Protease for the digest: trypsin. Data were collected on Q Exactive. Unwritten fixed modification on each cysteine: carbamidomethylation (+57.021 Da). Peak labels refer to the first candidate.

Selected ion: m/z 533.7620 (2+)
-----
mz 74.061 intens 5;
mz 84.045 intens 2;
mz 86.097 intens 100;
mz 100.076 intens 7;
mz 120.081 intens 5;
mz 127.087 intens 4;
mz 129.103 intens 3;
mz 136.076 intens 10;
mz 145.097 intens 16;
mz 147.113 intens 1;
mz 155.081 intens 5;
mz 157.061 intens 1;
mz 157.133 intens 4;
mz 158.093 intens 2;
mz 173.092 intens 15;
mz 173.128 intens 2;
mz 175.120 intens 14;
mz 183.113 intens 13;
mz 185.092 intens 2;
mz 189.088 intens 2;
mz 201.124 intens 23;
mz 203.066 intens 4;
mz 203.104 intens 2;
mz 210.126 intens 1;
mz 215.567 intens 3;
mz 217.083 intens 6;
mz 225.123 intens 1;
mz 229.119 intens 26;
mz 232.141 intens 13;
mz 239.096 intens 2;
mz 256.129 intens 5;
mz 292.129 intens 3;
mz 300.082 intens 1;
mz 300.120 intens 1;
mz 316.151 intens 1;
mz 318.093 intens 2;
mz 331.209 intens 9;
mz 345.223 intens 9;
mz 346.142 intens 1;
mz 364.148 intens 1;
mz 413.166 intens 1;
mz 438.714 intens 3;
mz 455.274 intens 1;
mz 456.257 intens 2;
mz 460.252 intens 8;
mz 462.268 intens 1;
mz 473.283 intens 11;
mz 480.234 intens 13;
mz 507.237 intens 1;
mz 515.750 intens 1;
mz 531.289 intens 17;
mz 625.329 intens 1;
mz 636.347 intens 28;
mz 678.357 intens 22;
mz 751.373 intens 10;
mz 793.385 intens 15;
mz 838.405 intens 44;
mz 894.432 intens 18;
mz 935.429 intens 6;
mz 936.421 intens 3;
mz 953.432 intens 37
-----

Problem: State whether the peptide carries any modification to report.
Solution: Modifications to report: none.

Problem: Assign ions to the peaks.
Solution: 84.045 imm. Q-NH3, 86.097 imm. L/I, 136.076 imm. Y, 158.093 y1-NH3, 175.120 y1, 201.124 a2, 203.066 DS internal, 229.119 b2, 232.141 y2, 292.129 YQ internal, 300.082 DSD-H2O internal, 316.151 b3, 318.093 DSD internal, 345.223 y3, 413.166 b4-H2O, 455.274 y4-H2O, 456.257 y4-NH3, 473.283 y4, 636.347 y5, 751.373 y6, 838.405 y7, 935.429 y8-H2O, 953.432 y8

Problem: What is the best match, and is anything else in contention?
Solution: IDSDYQIGR
Est. probability: 99%
Looks chimeric with: ATTDFAEGVR/2 at m/z 533.76, with 173.092 b2, 331.209 y3, 460.252 y4, 531.289 y5, 678.357 y6, 793.385 y7, 894.432 y8